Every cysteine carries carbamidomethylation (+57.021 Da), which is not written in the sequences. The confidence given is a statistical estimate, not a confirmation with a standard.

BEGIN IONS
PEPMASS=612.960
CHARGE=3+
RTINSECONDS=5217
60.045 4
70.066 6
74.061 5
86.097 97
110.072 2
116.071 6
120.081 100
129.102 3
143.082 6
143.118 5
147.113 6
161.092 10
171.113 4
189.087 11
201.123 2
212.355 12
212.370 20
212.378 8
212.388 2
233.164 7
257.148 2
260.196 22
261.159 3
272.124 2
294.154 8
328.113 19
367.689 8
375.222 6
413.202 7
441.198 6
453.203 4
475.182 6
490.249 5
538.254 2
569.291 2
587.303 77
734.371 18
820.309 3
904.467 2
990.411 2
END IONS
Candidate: STTYHDDLGLFPDDIK - confident
Modified residues: none; Elemental formula: C82H121N19O29; Calculated mass: 1835.8578 Da; Intensity explained: 87%; Bonds covered: 10 of 15; Taxon: Cryptococcus neoformans; Residues the ladder does not order: S1-T2, T3-D7
Peaks accounted for: 60.045 -> a1, 70.066 -> immonium P, 74.061 -> y1++, 86.097 -> immonium L/I, 110.072 -> immonium H, 120.081 -> immonium F, 129.102 -> y1-H2O, 143.118 -> int(LG-CO), 147.113 -> y1, 161.092 -> a2, 171.113 -> int(LG), 189.087 -> b2, 233.164 -> int(LF-CO), 260.196 -> y2, 261.159 -> int(LF), 272.124 -> b3-H2O, 294.154 -> y5++, 328.113 -> int(PDD), 367.689 -> y6++, 375.222 -> y3, 441.198 -> int(PDDI), 475.182 -> int(FPDD), 490.249 -> y4, 569.291 -> y5-H2O, 587.303 -> y5, 734.371 -> y6, 820.309 -> b7, 904.467 -> y8, 990.411 -> b9

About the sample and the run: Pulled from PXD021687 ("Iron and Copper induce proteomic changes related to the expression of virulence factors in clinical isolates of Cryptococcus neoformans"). Sample organism: Cryptococcus neoformans VNI. Cells were broken by bead beating in lysis buffer and the cytoplasmic extract was cleaned on a concentrator gel. Proteins were reduced, alkylated and digested in-gel with trypsin. Label-free nanoLC-MS/MS was run on an EASY-nLC1000 with a Q Exactive HF. Enzyme used for proteolysis: trypsin. Data were collected on Q Exactive HF.